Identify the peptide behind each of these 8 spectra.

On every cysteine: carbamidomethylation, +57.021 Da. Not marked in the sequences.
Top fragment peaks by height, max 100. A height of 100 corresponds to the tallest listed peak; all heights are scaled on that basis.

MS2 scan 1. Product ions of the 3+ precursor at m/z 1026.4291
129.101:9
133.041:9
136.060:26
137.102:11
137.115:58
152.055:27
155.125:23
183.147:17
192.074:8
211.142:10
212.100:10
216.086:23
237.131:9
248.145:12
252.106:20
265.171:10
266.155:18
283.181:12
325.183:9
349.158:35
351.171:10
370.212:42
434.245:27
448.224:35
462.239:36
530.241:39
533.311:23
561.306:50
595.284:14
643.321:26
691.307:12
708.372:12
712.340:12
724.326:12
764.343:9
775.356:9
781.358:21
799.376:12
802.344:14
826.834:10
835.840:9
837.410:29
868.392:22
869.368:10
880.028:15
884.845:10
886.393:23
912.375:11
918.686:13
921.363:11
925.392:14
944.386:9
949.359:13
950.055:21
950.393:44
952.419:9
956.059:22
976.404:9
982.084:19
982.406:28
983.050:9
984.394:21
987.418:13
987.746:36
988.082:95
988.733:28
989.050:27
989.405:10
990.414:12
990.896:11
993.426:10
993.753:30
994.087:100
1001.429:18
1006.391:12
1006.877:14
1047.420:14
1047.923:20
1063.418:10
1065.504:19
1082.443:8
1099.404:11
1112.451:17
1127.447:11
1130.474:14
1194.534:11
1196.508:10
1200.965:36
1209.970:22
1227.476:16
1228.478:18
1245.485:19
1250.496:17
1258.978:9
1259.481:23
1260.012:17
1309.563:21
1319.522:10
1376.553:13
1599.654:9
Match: IPNHVFEIDEDCEK(+8)DEDSSS(ph)LCSQK(+8)
ID confidence: strong, 90%
Not ruled out: IPNHVFEIDEDCEK(+8)DEDSS(ph)SLCSQK(+8) (very weak, 10%)
The fragments leave the site open.
Modifications: a heavy SILAC label on K14, phosphorylation on S20 and a heavy SILAC label on K25
Theoretical neutral mass: 3076.2650 Da
Peak identities, assuming the first: 994.087: precursor-H3PO4+++ M+1 | 137.115: y1-H2O | 561.306: b5 | 370.212: y3 | 530.241: y4 | 462.239: b4 | 349.158: int(PNH) | 448.224: int(PNHV) | 993.753: precursor-H3PO4+++ | 837.410: b7 | 988.733: y24+++ | 434.245: a4 | 643.321: y5 | 1259.481: y21-H3PO4++ | 886.393: y8-H3PO4 | 155.125: y1 | 533.311: a5 | 1209.970: y20-H3PO4++ | 984.394: y8 | 1309.563: b11 | 1047.923: b17++ M+1 | 1245.485: y11-H3PO4 | 1065.504: b9 | 1001.429: y9-H3PO4 | 266.155: y2-NH3 | 183.147: a2 | 1130.474: y10-H3PO4 | 1047.420: b17++ | 595.284: int(PNHVF) | 925.392: b15++ | 1006.877: y16++ | 708.372: b6 | 712.340: y6-H3PO4 | 724.326: int(PNHVFE) | 283.181: y2 | 691.307: y12-H3PO4++ | 799.376: y7-H3PO4 | 1194.534: b10 | 1099.404: y9 | 211.142: b2 | 265.171: y2-H2O | 351.171: int(NHV) | 884.845: y14++ | 133.041: imm C(cam) | 1258.978: y20++ | 835.840: y14-H3PO4++ | 325.183: b3 | 1082.443: b18-NH3++

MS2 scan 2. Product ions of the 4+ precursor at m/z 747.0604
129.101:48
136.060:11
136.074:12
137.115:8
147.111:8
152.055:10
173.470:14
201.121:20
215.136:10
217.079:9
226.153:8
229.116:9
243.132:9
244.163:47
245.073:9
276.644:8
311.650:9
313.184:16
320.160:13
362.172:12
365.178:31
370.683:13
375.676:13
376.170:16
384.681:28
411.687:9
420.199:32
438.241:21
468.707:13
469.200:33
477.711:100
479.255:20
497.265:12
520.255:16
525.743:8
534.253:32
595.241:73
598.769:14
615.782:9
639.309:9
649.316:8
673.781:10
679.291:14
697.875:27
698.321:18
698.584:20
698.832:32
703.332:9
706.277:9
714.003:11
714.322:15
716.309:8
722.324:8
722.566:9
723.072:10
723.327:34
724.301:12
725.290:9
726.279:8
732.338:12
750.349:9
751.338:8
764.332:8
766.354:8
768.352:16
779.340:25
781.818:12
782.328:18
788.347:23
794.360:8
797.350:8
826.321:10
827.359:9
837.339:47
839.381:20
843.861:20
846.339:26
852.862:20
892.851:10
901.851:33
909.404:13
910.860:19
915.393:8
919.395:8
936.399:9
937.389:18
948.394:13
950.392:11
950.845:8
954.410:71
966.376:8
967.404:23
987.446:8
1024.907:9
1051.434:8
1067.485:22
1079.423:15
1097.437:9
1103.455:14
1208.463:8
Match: KTAHNSEADLEES(ph)FNEHELEPSS(ph)PK
ID confidence: strong, 95%
Modifications: phosphorylation on S13 and phosphorylation on S23
Theoretical neutral mass: 2984.2114 Da
Peak identities: 477.711: b9++ | 595.241: y5 | 954.410: b9 | 129.101: y1-H2O | 244.163: y2 | 469.200: b9-NH3++ | 534.253: b10++ | 420.199: b8++ | 384.681: b7++ | 846.339: y14-H3PO4++ | 967.404: y16-H3PO4++ | 1067.485: b10 | 438.241: b4 | 839.381: b8 | 201.121: int(DL-CO) | 910.860: y15-H3PO4++ | 937.389: b9-NH3 | 782.328: y13-H3PO4++ M+1 | 698.321: y12-H3PO4++ | 313.184: y3-H3PO4 | 768.352: b7 | 376.170: b7-NH3++ | 598.769: b11++ | 1103.455: y9 | 375.676: b7-H2O++ | 320.160: b6++ | 468.707: b9-H2O++ | 948.394: y8-H2O | 781.818: y13-H3PO4++ | 497.265: y5-H3PO4 | 673.781: y11++ | 215.136: int(LE-CO) | 229.116: int(DL) | 639.309: b6 | 311.650: b6-NH3++ | 411.687: b8-NH3++ | 936.399: b9-H2O | 1024.907: y17-H3PO4++ | 706.277: y6-H2O | 750.349: b7-H2O | 243.132: int(LE) | 217.079: int(SE) | 722.566: precursor-H3PO4++++ | 226.153: y2-H2O | 751.338: b7-NH3 | 950.845: y15-H2O++ | 525.743: b10-NH3++ | 1208.463: y20-H2O++ | 147.111: y1 | 276.644: b5++

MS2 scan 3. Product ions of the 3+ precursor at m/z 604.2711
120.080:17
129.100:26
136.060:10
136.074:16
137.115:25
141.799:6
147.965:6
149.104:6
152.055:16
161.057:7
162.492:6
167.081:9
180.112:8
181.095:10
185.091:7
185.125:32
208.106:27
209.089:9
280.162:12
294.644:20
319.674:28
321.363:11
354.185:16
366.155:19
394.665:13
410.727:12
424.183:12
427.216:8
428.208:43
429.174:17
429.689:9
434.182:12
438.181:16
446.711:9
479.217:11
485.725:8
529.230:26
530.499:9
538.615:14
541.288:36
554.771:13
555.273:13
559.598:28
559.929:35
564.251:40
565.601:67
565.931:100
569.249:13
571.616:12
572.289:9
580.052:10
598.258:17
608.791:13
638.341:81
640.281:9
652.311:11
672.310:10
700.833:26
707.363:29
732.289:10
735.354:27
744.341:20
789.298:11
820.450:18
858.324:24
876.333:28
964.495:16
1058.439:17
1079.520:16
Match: QPSPSHDGSLS(ph)PLQDR(+10)
ID confidence: very strong, 99%
Modifications: phosphorylation on S11 and a heavy SILAC label on R16
Theoretical neutral mass: 1809.7922 Da
Peak identities: 638.341: y5 | 428.208: y3 | 541.288: y4 | 185.125: y1 | 707.363: y6-H3PO4 | 319.674: y5++ | 876.333: b9-NH3 | 208.106: b2-H2O | 529.230: y14+++ | 700.833: y13-H3PO4++ | 366.155: b7-H2O++ | 820.450: y7-H3PO4 | 598.258: precursor-H2O+++ | 1079.520: y10-H3PO4 | 438.181: b9-H2O++ | 964.495: y9-H3PO4 | 354.185: y6-H3PO4++ | 394.665: b8-H2O++ | 608.791: y11-H3PO4++ | 410.727: y7-H3PO4++ | 479.217: b5-H2O | 652.311: y12-H3PO4++ | 732.289: b7-NH3 | 209.089: b2-NH3 | 167.081: int(PS-H2O) | 185.091: int(PS)

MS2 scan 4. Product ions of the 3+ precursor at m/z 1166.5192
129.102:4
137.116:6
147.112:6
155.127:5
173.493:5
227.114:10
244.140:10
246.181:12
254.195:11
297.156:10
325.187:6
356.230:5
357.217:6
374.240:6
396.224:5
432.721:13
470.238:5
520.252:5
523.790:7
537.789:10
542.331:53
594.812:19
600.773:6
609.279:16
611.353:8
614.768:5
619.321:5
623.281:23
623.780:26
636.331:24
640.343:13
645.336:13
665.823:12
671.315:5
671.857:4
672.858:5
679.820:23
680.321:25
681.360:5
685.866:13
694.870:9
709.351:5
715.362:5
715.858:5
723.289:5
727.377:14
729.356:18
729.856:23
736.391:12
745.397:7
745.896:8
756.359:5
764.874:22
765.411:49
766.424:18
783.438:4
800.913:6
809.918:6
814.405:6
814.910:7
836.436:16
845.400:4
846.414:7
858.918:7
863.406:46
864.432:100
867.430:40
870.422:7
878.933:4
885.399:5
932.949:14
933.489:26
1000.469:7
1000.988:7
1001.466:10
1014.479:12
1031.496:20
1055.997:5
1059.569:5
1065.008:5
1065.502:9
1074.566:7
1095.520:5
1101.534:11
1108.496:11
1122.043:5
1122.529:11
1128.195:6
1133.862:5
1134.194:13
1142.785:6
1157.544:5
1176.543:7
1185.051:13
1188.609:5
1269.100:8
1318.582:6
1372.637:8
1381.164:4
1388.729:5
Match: SRPEAVSHPLNTVTEDMYTNGS(ph)PAPGS(ph)PAQVK
ID confidence: very strong, 99%
Modifications: phosphorylation on S22 and phosphorylation on S27
Theoretical neutral mass: 3496.5371 Da
Peak identities: 864.432: b8 | 542.331: y5 | 863.406: y8 | 867.430: b16++ | 636.331: b12-H2O++ | 1031.496: y10 | 594.812: b11++ | 836.436: a8 | 727.377: b7 | 932.949: b17++ | 640.343: b6 | 1185.051: b22-H3PO4++ | 685.866: b13-H2O++ | 1134.194: precursor-H3PO4+++ M+1 | 645.336: b12++ | 432.721: b8++ | 246.181: y2 | 1014.479: b18++ | 736.391: b14-H2O++ | 244.140: b2 | 227.114: b2-NH3 | 537.789: b10++ | 297.156: int(PAQ) | 694.870: b13++ | 1065.502: b19++ M+1 | 611.353: y6-H3PO4 | 1269.100: b24-H3PO4++ | 745.896: b14++ M+1 | 1372.637: y14-H3PO4 | 858.918: b16-NH3++ | 1074.566: b10 | 745.397: b14++ | 846.414: b8-H2O | 800.913: b15-H2O++ | 809.918: b15++ | 147.112: y1 | 374.240: y3 | 325.187: int(PLN) | 357.217: y3-NH3 | 1065.008: b19++ | 1055.997: b19-H2O++ | 1133.862: precursor-H3PO4+++ | 1157.544: y12-H3PO4 | 470.238: b4 | 1188.609: b11 | 356.230: y3-H2O | 1388.729: b13 | 396.224: int(PAQV) | 129.102: y1-H2O | 845.400: y8-H2O

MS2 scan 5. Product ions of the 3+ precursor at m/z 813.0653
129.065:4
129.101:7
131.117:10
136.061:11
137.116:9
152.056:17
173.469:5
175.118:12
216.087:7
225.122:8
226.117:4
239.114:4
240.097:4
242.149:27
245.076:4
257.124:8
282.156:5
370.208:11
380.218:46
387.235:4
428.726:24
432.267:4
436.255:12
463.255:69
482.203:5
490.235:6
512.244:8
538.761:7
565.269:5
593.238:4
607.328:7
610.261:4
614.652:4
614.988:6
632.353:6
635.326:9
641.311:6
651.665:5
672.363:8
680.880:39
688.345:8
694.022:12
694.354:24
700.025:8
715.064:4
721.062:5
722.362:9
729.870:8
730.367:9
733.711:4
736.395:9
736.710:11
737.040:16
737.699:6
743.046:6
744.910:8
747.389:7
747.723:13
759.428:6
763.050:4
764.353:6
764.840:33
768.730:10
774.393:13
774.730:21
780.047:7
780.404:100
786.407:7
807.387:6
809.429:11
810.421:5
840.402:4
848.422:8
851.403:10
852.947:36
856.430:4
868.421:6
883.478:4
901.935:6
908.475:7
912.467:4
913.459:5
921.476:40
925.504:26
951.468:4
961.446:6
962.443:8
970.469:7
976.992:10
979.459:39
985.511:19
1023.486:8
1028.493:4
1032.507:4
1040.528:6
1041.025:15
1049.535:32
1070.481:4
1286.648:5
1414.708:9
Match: LQQQHSEQPPLQPS(ph)PVMTRR
ID confidence: very strong, 99%
Modifications: phosphorylation on S14
Theoretical neutral mass: 2436.1733 Da
Peak identities: 780.404: precursor-H3PO4+++ | 463.255: y8-H3PO4++ | 380.218: y6++ | 921.476: y16-H3PO4++ | 979.459: b8 | 680.880: y12-H3PO4++ | 852.947: y15-H3PO4++ | 1049.535: y18-H3PO4++ | 242.149: b2 | 925.504: y8-H3PO4 | 694.354: a6 | 985.511: y17-H3PO4++ | 175.118: y1 | 436.255: int(QPPL) | 809.429: y14-H3PO4++ | 370.208: b3 | 851.403: b7 | 1414.708: b12 | 730.367: y12++ M+1 | 635.326: b5 | 722.362: b6 | 729.870: y12++ | 225.122: b2-NH3 | 257.124: int(QQ) | 962.443: b8-NH3 | 512.244: y8++ | 1023.486: y8 | 744.910: y13-H3PO4++ | 607.328: a5 | 538.761: b9++ | 970.469: y16++ | 490.235: b8++ | 901.935: y15++ | 632.353: y11-H3PO4++ | 961.446: b8-H2O | 759.428: y6 | 807.387: precursor-NH3+++ | 1286.648: b11 | 282.156: y4++ | 482.203: int(QHSE) | 951.468: a8 | 432.267: y3 | 226.117: int(QP)

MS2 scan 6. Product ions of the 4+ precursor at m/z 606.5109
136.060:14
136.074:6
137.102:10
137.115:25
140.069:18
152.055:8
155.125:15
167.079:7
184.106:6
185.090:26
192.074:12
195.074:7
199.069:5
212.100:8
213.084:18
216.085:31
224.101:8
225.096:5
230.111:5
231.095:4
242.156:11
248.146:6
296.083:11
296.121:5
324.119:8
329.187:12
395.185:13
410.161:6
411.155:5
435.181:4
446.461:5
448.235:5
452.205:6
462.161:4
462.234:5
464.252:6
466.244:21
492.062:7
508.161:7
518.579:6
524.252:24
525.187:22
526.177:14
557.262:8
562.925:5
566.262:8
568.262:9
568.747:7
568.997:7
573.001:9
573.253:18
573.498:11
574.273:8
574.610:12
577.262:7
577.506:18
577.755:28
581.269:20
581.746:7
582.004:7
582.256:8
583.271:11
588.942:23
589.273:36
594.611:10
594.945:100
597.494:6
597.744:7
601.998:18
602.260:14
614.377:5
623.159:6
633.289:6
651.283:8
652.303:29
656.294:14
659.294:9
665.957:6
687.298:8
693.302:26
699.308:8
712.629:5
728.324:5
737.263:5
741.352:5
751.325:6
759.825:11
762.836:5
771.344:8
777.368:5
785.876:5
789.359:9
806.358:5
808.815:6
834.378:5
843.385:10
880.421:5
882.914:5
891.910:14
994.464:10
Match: QTES(ph)DPDADR(+10)TTLNHADHSSK(+8)
ID confidence: strong, 90%
Modifications: phosphorylation on S4, a heavy SILAC label on R10 and a heavy SILAC label on K21
Theoretical neutral mass: 2422.0153 Da
Peak identities: 594.945: y16+++ | 652.303: y6 | 137.115: y1-H2O | 524.252: y14+++ | 466.244: y4 | 581.269: y5 | 213.084: b2-NH3 | 601.998: precursor-H2O++++ | 155.125: y1 | 602.260: precursor-H2O++++ M+1 | 891.910: y16++ | 395.185: y7++ | 329.187: y3 | 242.156: y2 | 843.385: y15++ | 789.359: y7 | 582.256: precursor-H3PO4++++ M+1 | 212.100: b2-H2O | 771.344: y7-H2O | 582.004: precursor-H3PO4++++ | 623.159: b5-H2O | 808.815: b14-H2O++ | 452.205: y8++ | 633.289: y17+++ | 411.155: int(ADHS) | 462.234: y12+++ | 785.876: y14++ | 448.235: y4-H2O | 741.352: y13-H2O++ | 834.378: y15-H2O++ | 777.368: y14-NH3++ | 230.111: b2 | 882.914: y16-H2O++

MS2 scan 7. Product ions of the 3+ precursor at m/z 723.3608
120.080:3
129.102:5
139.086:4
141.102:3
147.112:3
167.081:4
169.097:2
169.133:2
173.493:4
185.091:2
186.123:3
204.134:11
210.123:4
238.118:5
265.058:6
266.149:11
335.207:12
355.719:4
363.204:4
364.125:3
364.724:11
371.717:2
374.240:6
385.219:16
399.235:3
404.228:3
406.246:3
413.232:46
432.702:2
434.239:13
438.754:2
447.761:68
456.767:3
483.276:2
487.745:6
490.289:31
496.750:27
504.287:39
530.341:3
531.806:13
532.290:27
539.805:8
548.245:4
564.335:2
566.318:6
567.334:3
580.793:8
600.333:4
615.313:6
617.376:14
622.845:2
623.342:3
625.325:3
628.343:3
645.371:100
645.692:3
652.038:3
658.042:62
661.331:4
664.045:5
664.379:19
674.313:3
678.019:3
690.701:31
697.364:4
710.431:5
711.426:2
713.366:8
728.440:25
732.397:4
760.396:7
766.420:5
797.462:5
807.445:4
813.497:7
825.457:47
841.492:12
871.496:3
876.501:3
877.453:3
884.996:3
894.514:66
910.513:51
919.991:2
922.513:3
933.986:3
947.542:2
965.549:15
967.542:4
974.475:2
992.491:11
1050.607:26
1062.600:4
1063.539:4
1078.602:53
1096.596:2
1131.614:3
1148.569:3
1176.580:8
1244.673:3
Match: RIDFIPVS(ph)PAPS(ph)PTRGIGK
ID confidence: very strong, 99%
Modifications: phosphorylation on S8 and phosphorylation on S12
Theoretical neutral mass: 2167.0592 Da
Peak identities: 645.371: b5 | 447.761: y9-H3PO4++ | 894.514: y9-H3PO4 | 1078.602: b10-H3PO4 | 910.513: b8-H3PO4 | 504.287: b9-H3PO4++ | 690.701: precursor-H3PO4+++ | 496.750: y9++ | 532.290: b4 | 728.440: y7 | 385.219: b3 | 965.549: y10-H3PO4 | 617.376: a5 | 531.806: y11-H3PO4++ | 841.492: b7 | 992.491: y9 | 364.724: y7++ | 204.134: y2 | 266.149: int(PAP) | 580.793: y11++ | 539.805: b10-H3PO4++ | 1176.580: b10 | 713.366: y14-H3PO4++ | 813.497: a7 | 265.058: int(S(ph)P) | 374.240: y4 | 487.745: y9-H2O++ | 797.462: y8-H3PO4 | 129.102: y1-H2O | 710.431: y7-H2O | 355.719: y7-H2O++ | 1062.600: y11-H3PO4 | 363.204: b6-NH3++ | 147.112: y1 | 141.102: int(PA-CO) | 364.125: int(PVS(ph)) | 628.343: b5-NH3 | 530.341: y5 | 933.986: b17-H3PO4++ | 120.080: imm F | 399.235: y8-H3PO4++ | 186.123: y2-H2O | 974.475: y9-H2O | 169.097: int(PA) | 371.717: b6++ | 483.276: y10-H3PO4++ | 711.426: y7-H2O M+1

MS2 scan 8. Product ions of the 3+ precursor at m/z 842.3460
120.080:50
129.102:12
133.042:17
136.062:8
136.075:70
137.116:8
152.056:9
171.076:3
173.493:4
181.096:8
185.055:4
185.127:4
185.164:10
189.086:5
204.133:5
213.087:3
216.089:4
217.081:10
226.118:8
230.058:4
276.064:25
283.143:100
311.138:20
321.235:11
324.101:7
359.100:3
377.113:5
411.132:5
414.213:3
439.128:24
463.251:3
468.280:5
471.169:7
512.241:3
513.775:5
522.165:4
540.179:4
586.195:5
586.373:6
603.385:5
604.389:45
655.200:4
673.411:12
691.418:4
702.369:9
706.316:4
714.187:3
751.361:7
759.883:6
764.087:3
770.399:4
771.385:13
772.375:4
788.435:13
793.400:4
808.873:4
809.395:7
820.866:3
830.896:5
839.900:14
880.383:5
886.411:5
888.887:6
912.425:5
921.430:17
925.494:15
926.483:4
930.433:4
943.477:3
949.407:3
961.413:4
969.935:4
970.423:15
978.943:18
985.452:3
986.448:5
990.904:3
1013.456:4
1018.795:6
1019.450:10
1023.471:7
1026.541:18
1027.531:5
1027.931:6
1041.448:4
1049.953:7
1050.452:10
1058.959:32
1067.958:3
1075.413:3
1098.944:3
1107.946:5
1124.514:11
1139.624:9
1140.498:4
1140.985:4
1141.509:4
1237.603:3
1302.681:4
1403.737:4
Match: FYCDYCDTYLTHDS(ph)PSVR(+10)K(+8)
ID confidence: very strong, 98%
Modifications: phosphorylation on S14, a heavy SILAC label on R18 and a heavy SILAC label on K19
Theoretical neutral mass: 2524.0195 Da
Peak identities: 283.143: a2 | 136.075: imm Y | 120.080: imm F | 604.389: y5 | 1058.959: y17-H3PO4++ | 276.064: int(CD) | 439.128: int(YCD) | 311.138: b2 | 1026.541: y9-H3PO4 | 978.943: y16-H3PO4++ | 921.430: y15-H3PO4++ | 133.042: imm C(cam) | 925.494: y8-H3PO4 | 970.423: y15++ | 839.900: y14-H3PO4++ | 771.385: y6 | 788.435: y7-H3PO4 | 673.411: y6-H3PO4 | 1124.514: y9 | 321.235: y2 | 217.081: int(DT) | 702.369: y12-H3PO4++ | 1139.624: y10-H3PO4 | 137.116: y1-H2O | 1023.471: y8 | 471.169: b3 | 324.101: int(YC) | 751.361: y12++ | 759.883: y13-H3PO4++ | 586.373: y5-H2O | 1027.931: y16++ | 888.887: y14++ | 1107.946: y17++ | 1027.531: y9-H3PO4 M+1 | 586.195: b4 | 377.113: int(CDT) | 880.383: y14-NH3++ | 513.775: y9-H3PO4++ | 886.411: y7 | 189.086: int(DT-CO) | 926.483: y8-H3PO4 M+1 | 808.873: y13++ | 1403.737: y12-H3PO4 | 961.413: y15-H2O++ | 540.179: int(YCDT) | 1302.681: y11-H3PO4 | 772.375: y6 M+1 | 1140.498: y18-H3PO4++ | 1140.985: y18-H3PO4++ M+1 | 1237.603: y10 | 512.241: y8++ | 463.251: y8-H3PO4++ | 359.100: int(CDT-H2O) | 1098.944: y17-H2O++

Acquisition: The sample was prepared from Homo sapiens. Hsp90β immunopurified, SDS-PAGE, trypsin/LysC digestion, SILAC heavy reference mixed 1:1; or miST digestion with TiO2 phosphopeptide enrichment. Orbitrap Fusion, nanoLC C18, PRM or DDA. These spectra were measured on Orbitrap Fusion.